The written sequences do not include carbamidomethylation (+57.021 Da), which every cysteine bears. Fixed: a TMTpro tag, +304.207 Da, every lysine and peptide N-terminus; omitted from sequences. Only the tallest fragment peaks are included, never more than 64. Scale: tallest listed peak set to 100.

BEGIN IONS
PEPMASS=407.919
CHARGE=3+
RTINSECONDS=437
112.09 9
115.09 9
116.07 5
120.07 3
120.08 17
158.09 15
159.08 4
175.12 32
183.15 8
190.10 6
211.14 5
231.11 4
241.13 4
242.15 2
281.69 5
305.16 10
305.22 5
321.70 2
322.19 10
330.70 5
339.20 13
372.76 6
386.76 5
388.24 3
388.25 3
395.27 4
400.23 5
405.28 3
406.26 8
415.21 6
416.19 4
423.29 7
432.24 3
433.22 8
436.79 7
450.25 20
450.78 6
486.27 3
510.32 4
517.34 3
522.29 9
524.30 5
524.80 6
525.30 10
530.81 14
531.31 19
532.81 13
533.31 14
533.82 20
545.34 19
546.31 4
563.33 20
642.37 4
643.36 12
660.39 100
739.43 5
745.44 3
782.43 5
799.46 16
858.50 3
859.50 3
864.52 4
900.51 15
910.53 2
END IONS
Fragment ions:
- 175.12: y1
- 322.19: y2
- 450.25: y3
- 563.33: y4
- 660.39: y5
- 330.70: y5^2+
- 406.26: b1
- 281.69: b2^2+
- 386.76: b4^2+
- 450.78: b5^2+
- 158.09: y1-NH3
- 305.16: y2-NH3
- 432.24: y3-H2O
- 433.22: y3-NH3
- 546.31: y4-NH3
- 643.36: y5-NH3
- 799.46: y6-NH3
- 400.23: y6-NH3^2+
- 545.34: b2-NH3
- 321.70: b3-NH3^2+
- 183.15: int PL-CO
- 211.14: int PL
- 242.15: int LQ
- 339.20: int PLQ
- 486.27: int PLQF
- 112.09: imm(R-NH3)
- 120.08: imm(F)
- 305.22: intact tag
Proposed peptide: TRPLQFR
Reliability: near certain, 99%
PTMs: only the fixed ones; Elemental formula: C49[13C]7H93N15[15N]2O13; Calculated mass: 1220.7314 Da; Cleavages seen: 6 of 6; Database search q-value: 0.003; Measured neutral mass: 1220.735 Da

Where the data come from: The sample was prepared from Mus musculus. Sample conditions: multiplex: pooled TMTpro-16plex channels of mixed experimental conditions. The proteins underwent trypsin digestion. Instrument: Orbitrap Eclipse; fragmentation: HCD.